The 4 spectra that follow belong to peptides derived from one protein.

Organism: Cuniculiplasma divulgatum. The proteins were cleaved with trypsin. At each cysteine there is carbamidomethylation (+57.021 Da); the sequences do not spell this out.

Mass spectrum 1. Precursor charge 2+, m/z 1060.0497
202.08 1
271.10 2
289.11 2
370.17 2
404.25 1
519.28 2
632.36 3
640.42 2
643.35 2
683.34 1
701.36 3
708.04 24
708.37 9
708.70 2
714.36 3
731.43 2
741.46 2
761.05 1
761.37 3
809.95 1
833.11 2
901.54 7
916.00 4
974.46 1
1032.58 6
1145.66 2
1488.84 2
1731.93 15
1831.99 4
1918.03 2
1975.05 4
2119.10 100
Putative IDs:
1) SGGSVNETELIMGLVIDKEK - 99%
Peak annotations:
202.08	b3
271.10	b4-H2O
289.11	b4
370.17	b5-H2O
404.25	y3
519.28	y4
632.36	y5
731.43	y6
901.54	y8
916.00	y16++
974.46	b10
1032.58	y9
1145.66	y10
1488.84	y13
1731.93	y15
1918.03	y17
1975.05	y18
2119.10	precursor

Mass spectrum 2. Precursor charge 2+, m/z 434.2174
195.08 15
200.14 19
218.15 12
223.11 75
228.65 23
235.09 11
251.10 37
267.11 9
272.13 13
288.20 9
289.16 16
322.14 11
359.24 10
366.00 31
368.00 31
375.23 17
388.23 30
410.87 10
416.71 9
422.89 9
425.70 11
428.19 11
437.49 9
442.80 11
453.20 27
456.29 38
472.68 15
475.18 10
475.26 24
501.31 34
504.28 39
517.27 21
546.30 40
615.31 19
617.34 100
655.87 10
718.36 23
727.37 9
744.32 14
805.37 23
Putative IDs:
1) SYAASVGGR - 99%
Peak annotations:
223.11	a2
251.10	b2
272.13	y3-NH3
289.16	y3
322.14	b3
388.23	y4
475.26	y5
546.30	y6
617.34	y7

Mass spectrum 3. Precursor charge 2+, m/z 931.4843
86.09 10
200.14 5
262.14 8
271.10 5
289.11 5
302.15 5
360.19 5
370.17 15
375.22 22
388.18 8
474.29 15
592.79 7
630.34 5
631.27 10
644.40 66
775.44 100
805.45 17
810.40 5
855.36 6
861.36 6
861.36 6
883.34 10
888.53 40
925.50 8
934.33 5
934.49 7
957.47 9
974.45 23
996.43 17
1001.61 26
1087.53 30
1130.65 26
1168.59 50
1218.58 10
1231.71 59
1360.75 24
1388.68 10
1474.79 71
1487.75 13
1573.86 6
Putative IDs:
1) SGGSVNETELIMGLVIDK - 99%
Peak annotations:
262.14	y2
271.10	b4-H2O
289.11	b4
302.15	internal-IMG
370.17	b5-H2O
375.22	y3
388.18	b5
474.29	y4
631.27	b7
644.40	y6
775.44	y7
861.36	b9
888.53	y8
974.45	b10
1001.61	y9
1087.53	b11
1130.65	y10
1218.58	b12
1231.71	y11
1360.75	y12
1388.68	b14
1474.79	y13
1487.75	b15
1573.86	y14

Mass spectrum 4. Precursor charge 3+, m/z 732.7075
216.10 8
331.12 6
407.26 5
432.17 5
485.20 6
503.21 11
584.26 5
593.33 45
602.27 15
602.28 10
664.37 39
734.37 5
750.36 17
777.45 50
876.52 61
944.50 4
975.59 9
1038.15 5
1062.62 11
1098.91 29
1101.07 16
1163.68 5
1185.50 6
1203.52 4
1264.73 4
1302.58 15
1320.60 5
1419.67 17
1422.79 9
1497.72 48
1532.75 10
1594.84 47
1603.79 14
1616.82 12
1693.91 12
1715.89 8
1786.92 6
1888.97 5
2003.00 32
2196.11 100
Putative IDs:
1) SQDTAVGDGTTTSVVLAGEFLK - 99%
Peak annotations:
216.10	b2
331.12	b3
407.26	y3
432.17	b4
485.20	b5-H2O
503.21	b5
584.26	b6-H2O
593.33	y5
602.28	b6
664.37	y6
777.45	y7
876.52	y8
975.59	y9
1062.62	y10
1163.68	y11
1203.52	b13-H2O
1264.73	y12
1302.58	b14-H2O
1320.60	b14
1419.67	b15
1422.79	y14
1532.75	b16
1594.84	y16
1603.79	b17
1693.91	y17
2196.11	precursor

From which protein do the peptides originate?
Thermosome subunit alpha (CPM_1359, A0A1N5VEY8).

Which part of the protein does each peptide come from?
SQDTAVGDGTTTSVVLAGEFLK (87-108), SGGSVNETELIMGLVIDK (203-220), SGGSVNETELIMGLVIDKEK (203-222), SYAASVGGR (421-429).

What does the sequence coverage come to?
The sequence coverage is 51 of 546 residues, equal to 9%.